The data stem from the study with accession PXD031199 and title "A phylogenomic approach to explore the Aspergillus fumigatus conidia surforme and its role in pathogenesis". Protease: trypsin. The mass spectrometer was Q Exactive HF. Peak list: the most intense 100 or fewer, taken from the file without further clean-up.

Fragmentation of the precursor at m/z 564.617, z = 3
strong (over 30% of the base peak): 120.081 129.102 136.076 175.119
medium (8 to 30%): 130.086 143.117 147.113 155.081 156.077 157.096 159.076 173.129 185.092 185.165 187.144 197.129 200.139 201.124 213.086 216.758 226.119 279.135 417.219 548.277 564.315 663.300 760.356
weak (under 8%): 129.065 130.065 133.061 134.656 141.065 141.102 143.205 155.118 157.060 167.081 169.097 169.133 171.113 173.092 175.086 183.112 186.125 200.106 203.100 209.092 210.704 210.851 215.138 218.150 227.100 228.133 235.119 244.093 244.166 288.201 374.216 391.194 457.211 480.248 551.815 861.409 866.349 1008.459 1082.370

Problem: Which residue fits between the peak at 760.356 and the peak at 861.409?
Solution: gap=101.053; residue=threonine (T); residue mass=101.048

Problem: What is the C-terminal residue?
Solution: The residue is arginine (R).

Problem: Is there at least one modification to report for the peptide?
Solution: No modification to report.

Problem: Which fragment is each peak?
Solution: y1 175.119; y3 374.216; y5 548.277; y6 663.300; y7 760.356; y8 861.409; y9 1008.459; b2 157.096; a2 129.102; int. GLG 228.133; int. DKF 391.194; F immonium 120.081

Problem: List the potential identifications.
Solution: VGLGNDKFTPDSSAQR
Confidence in the match: 0.99
Other possibilities: nothing close

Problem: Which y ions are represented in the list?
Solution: y1, y3, y5, y6, y7, y8 and y9.

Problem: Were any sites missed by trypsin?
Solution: Missed after K7; count 1.

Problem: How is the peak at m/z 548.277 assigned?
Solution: mz=548.277; ion=y5; description=the last 5 residues (SSAQR), charge 1+

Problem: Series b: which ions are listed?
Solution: b2.